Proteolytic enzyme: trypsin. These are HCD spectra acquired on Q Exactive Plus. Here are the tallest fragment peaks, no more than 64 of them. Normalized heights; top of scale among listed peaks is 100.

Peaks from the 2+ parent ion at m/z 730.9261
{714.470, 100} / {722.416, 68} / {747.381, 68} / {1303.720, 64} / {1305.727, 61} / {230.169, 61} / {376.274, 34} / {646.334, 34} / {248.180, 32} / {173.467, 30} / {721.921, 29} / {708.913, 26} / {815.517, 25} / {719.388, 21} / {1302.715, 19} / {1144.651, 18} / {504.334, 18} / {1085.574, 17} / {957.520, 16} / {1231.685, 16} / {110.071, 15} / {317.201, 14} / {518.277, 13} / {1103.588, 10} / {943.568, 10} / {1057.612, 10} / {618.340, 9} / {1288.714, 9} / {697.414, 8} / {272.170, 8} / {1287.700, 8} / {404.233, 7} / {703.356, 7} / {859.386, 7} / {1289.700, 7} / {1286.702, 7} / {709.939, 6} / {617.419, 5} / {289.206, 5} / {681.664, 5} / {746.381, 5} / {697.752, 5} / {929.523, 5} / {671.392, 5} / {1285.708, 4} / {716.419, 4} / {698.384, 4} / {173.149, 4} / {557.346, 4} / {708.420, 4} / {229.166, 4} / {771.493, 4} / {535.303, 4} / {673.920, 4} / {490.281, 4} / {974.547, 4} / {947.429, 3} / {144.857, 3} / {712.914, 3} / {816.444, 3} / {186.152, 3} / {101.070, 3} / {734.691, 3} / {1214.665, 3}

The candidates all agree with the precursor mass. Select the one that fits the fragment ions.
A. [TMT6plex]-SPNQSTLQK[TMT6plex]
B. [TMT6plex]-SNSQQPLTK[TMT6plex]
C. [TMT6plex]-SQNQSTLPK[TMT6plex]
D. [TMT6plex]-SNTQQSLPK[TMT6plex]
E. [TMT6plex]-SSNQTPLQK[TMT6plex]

E; [TMT6plex]-SSNQTPLQK[TMT6plex].

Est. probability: 99%
Fragment annotation: imm. Q 101.070, whole tag 230.169, a1 289.206, b1 317.201, y1 376.274, b2 404.233, a3 490.281, y2 504.334, b3 518.277, y3 617.419, a4 618.340, b4 646.334, y4 714.470, a5 719.388, precursor-H2O++ 721.921, precursor-NH3++ 722.416, b5 747.381, y5 815.517, a7 929.523, y6 943.568, b7 957.520, y7 1057.612, b8 1085.574, y8 1144.651